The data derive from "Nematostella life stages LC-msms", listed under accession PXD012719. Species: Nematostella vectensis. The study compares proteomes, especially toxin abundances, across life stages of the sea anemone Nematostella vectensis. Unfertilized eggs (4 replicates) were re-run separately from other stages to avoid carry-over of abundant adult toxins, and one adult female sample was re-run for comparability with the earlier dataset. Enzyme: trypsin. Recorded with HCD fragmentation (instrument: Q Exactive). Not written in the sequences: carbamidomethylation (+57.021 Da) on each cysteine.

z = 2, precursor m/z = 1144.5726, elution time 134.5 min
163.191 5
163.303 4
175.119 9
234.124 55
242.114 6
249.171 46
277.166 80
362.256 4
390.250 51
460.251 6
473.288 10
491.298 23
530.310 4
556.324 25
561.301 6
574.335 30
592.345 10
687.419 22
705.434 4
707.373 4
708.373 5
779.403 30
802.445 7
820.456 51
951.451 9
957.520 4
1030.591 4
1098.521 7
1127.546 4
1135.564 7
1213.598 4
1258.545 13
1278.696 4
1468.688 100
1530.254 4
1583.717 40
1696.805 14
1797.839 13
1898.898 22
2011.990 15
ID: [Delta:H(2)C(2)]-LHLTTIDPICFGDAFTGVER [0.90]
Cleavages seen: 14 of 19
Stretches of unproven order: L1-H2, P8-I9, G12-D13, G17-E19
Identified fragments: 175.119 y1; 249.171 a2; 277.166 b2; 362.256 a3; 390.250 b3; 460.251 y4; 473.288 b4-H2O; 491.298 b4; 561.301 y5; 574.335 b5-H2O; 592.345 b5; 687.419 b6-H2O; 705.434 b6; 708.373 y6; 779.403 y7; 802.445 b7-H2O; 820.456 b7; 951.451 y9; 1030.591 b9; 1098.521 y10; 1135.564 prec-H2O++; 1258.545 y11; 1468.688 y13; 1583.717 y14; 1696.805 y15; 1797.839 y16; 1898.898 y17; 2011.990 y18